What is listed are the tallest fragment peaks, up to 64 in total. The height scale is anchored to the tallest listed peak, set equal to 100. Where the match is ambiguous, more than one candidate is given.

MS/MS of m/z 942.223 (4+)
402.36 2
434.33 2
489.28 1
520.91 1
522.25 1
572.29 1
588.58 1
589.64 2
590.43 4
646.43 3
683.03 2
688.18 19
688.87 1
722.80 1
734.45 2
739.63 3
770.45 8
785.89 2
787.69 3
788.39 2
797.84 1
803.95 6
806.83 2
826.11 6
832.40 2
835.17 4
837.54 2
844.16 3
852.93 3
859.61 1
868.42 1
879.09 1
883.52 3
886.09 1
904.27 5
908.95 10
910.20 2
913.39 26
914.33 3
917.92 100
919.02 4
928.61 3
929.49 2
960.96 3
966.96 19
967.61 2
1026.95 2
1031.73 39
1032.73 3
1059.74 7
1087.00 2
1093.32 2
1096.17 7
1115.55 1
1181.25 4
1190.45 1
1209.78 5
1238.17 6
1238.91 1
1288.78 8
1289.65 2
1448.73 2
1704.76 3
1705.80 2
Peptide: (+229.16)-TASTPT(+79.97)PPQTGGGLEPQANGETPQVAVIVRPDDR (prob. 0.80); (+229.16)-TAST(+79.97)PTPPQTGGGLEPQANGETPQVAVIVRPDDR (prob. 0.10)
Same sequence; the site is what is uncertain.
Precursor neutral mass: 3764.863 Da
Assigned peaks (best match): 590.43 = b4+, 688.18 = y19+++, 770.45 = b6-H3PO4+, 883.52 = y16++, 917.92 = prec-H3PO4++++, 966.96 = y28+++, 1031.73 = y19++, 1059.74 = y30+++, 1093.32 = y31+++, 1096.17 = y20++, 1181.25 = y22++, 1209.78 = y23++, 1238.17 = y24++, 1288.78 = y25++, 1704.76 = b15+, 1705.80 = b15+ iso1

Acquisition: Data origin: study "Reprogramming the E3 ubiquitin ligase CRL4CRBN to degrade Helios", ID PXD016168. Sample organism: Homo sapiens. Protease: trypsin. Instrument and fragmentation method: Orbitrap Fusion Lumos, CID. Fragment tolerance: 0.5 m/z.